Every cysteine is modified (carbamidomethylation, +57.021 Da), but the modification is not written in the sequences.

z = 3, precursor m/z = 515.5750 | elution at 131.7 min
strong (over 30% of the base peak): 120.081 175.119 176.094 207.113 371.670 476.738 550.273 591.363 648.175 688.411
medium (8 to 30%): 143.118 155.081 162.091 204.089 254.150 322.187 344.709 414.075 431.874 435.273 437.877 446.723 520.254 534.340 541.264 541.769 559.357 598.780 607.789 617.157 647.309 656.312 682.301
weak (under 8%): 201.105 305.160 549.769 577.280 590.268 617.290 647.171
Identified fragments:
- 175.119: y1
- 322.187: y2
- 435.273: y3
- 534.340: y4
- 591.363: y5
- 688.411: y6
- 344.709: y6²⁺
- 647.171: b5
- 305.160: y2-NH3
- 598.780: y10-NH3²⁺
- 207.113: a2
- 155.081: int(PG)
- 254.150: int(PGV)
- 120.081: Imm-F
Assignment: SFPDFPIPGVLFR with an iron(III) ion in place of three protons (+52.911 Da) (unlocalised) (prob. 0.90)
Precursor neutral mass: 1543.703 Da

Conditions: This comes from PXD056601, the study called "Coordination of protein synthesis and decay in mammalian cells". The sample was sourced from Mus musculus. Proteolysis: trypsin. Setup: Orbitrap Exploris 480, HCD.